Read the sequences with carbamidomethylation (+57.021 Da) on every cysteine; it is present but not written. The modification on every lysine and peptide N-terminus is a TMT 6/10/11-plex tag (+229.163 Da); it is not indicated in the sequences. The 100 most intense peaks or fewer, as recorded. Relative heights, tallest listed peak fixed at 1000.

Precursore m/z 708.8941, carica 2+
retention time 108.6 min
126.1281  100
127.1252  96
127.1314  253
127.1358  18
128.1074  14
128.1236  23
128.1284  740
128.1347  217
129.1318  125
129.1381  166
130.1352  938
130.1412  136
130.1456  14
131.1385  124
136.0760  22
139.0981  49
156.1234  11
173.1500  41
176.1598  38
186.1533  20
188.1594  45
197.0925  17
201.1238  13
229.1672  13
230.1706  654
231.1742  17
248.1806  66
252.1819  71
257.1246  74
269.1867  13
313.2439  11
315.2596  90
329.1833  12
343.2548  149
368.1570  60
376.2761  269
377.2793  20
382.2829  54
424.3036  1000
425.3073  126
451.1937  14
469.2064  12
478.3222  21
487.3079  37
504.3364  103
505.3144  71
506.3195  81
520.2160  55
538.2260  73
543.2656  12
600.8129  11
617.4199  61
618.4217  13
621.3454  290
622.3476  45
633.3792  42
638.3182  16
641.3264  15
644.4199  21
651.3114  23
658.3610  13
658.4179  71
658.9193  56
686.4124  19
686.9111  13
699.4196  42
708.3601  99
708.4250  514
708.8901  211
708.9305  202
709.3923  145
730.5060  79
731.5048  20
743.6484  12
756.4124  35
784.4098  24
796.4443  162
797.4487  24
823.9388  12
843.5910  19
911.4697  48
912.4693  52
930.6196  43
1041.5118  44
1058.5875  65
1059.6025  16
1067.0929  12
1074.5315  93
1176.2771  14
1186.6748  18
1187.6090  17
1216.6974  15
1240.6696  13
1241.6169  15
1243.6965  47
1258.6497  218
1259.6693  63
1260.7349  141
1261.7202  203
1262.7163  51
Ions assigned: 376.2761: y1, 505.3144: y2, 633.3792: y3, 796.4443: y4, 911.4697: y5, 1074.5315: y6, 343.2548: b1, 506.3195: b2, 621.3454: b3, 784.4098: b4, 912.4693: b5, 1041.5118: b6, 487.3079: y2-H2O, 315.2596: a1, 478.3222: a2, 756.4124: a4, 708.8901: precursor^2, 136.0760: immonium Y, 230.1706: whole tag, 126.1281: reporter, 127.1252: reporter, 127.1314: reporter, 127.1358: reporter, 128.1236: reporter, 128.1284: reporter, 128.1347: reporter, 129.1318: reporter, 129.1381: reporter, 130.1352: reporter, 130.1412: reporter, 130.1456: reporter, 131.1385: reporter, 231.1742: whole tag 13C, 377.2793: y1 13C, 622.3476: b3 13C, 709.3923: precursor^2 13C, 797.4487: y4 13C
Peptide call: LYDYQEK, probability 99%
Modified residues: only the fixed ones; Theoretical neutral mass: 1415.7702 Da; Explained intensity: 57%; Bonds covered: 6 of 6; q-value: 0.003; Protein: Spectrin alpha chain, non-erythrocytic 1 (SPTAN1, Q13813); Location: 975-981; Peptide ends: one end was not made by the enzyme; Order not shown by the fragments: none

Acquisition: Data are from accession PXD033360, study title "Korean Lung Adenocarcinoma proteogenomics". The specimen is from Homo sapiens. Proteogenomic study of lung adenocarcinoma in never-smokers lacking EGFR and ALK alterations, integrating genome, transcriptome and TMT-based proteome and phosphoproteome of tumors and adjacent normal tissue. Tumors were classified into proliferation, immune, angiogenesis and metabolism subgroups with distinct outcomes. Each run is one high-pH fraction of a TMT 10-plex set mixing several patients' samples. Conditions of this sample: material: lung tissue; clinical group: never-smoker lung adenocarcinoma without EGFR or ALK alteration; extract: tryptic peptides, high-pH reversed-phase fraction, global proteome; fraction: 12. The peptides come from proteins digested with trypsin. The instrument was Q Exactive, and the fragmentation method was HCD.